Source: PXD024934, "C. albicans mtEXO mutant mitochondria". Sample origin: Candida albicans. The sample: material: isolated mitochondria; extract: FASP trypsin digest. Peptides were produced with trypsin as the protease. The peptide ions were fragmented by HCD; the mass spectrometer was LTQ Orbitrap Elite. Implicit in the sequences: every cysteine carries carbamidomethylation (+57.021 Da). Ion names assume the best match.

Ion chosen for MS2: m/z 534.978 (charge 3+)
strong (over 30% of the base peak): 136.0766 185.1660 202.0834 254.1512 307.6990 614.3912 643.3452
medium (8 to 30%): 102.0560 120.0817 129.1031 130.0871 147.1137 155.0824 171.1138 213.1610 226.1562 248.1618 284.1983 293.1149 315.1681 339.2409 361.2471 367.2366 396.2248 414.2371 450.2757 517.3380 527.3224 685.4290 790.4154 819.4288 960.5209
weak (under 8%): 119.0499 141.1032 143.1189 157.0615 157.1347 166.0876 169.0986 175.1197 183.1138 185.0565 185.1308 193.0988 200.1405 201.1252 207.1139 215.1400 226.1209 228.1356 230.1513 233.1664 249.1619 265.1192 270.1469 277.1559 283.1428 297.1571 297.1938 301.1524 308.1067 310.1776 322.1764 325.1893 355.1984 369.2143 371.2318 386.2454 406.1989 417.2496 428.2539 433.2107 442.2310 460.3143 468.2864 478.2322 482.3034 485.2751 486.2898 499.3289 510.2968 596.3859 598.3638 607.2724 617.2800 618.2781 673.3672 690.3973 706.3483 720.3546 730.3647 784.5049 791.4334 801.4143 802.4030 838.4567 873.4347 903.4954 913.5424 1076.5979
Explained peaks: 136.0766: imm Y | 614.3912: y6 | 254.1512: int PGV | 307.6990: y6^2 | 185.1660: a2 | 202.0834: int SN | 685.4290: y7 | 155.0824: int PG | 102.0560: imm E | 129.1031: y1-H2O | 361.2471: y3 | 315.1681: int SNI | 213.1610: b2 | 414.2371: b4 | 248.1618: y2 | 527.3224: b5 | 367.2366: int PGVL | 147.1137: y1 | 517.3380: y5 | 293.1149: int YE | 171.1138: int VA | 130.0871: y1-NH3 | 819.4288: b7 | 396.2248: b4-H2O | 802.4030: b7-NH3 | 784.5049: y8 | 499.3289: y5-H2O | 913.5424: y9 | 468.2864: int PGVLT | 596.3859: y6-H2O | 406.1989: int IYE | 301.1524: int VSN | 386.2454: a4 | 510.2968: b5-NH3 | 143.1189: int VA-CO | 325.1893: int VAPG | 249.1619: int IY-CO | 215.1400: int LT | 265.1192: int YE-CO | 228.1356: int NI | 230.1513: y2-H2O | 277.1559: int IY | 460.3143: y4 | 801.4143: b7-H2O | 478.2322: int SNIY | 791.4334: a7 | 141.1032: int AP-CO | 283.1428: int VSN-H2O | 297.1571: int SNI-H2O | 1076.5979: y10 | 226.1209: int APG | 169.0986: int AP | 371.2318: int GVLT
Peptide call: LVSNIYEVAPGVLTK
Estimated confidence: almost certain
Mods: none
Elemental formula: C74H123N17O22
Share of listed intensity explained: 73%
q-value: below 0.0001
Protein's organism: Candida albicans
Neutral mass: 1601.912 Da
Stretches of unproven order: L1-V2, S3-N4
Likely interfering peptide: AKVDAIEAAICFYK, 3+, precursor 533.62. Ions: 200.1405: b2 | 310.1776: y2 | 485.2751: b5 | 598.3638: b6 | 617.2800: y4 | 730.3647: y5